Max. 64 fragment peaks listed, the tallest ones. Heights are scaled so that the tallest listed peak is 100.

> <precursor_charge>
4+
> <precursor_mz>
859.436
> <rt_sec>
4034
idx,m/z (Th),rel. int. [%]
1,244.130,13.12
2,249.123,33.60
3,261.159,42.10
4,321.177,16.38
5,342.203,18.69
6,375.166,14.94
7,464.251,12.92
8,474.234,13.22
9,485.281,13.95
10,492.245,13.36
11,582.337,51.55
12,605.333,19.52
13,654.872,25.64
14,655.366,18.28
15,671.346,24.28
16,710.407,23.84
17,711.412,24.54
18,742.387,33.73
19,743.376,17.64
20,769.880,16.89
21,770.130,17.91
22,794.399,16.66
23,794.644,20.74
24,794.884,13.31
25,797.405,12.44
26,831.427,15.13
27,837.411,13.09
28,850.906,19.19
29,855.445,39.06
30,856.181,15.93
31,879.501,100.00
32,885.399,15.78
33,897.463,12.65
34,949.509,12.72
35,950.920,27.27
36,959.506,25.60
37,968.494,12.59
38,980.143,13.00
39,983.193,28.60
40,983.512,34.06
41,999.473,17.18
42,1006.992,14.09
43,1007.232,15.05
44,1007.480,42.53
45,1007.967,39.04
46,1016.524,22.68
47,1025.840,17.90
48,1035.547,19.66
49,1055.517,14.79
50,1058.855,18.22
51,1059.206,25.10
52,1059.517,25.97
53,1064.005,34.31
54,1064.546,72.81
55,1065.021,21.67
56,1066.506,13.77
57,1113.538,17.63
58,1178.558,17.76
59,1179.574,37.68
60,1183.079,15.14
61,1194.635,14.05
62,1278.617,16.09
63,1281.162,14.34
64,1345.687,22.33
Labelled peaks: 261.159 (b2); 321.177 (y3); 342.203 (int LEV); 605.333 (b10++); 654.872 (b11++); 671.346 (y6); 710.407 (b6); 711.412 (b12++); 742.387 (y7); 794.399 (y28++++); 794.644 (y28++++ isotope); 950.920 (y17++); 980.143 (y26+++); 1025.840 (y27+++); 1058.855 (y28+++); 1064.005 (y19++); 1113.538 (y20++)
Possible identities:
#1 FLVHNVKELEVLLM[Oxidation]CNKSYCAEIAHNVSSK - strong
Chemical formula: C151H244N40O45S3
Monoisotopic mass: 3433.7196 Da
Matched intensity: 27%
Cleavages seen: 11 of 29
Species: Homo sapiens
Precursor neutral mass: 3433.715 Da
Residues whose order the peaks leave open: F1-L2, N5-V6, K7-E10, M14-I23, H25-V27, S28-K30

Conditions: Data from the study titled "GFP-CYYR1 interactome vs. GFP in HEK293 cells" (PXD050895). The specimen is from Homo sapiens. Sample details: strain: HEK293; material: cell lysate; extract: GFP-Trap affinity pull-down. Enzymatic digestion was performed using trypsin. How were the spectra acquired? On Q Exactive HF-X, using HCD.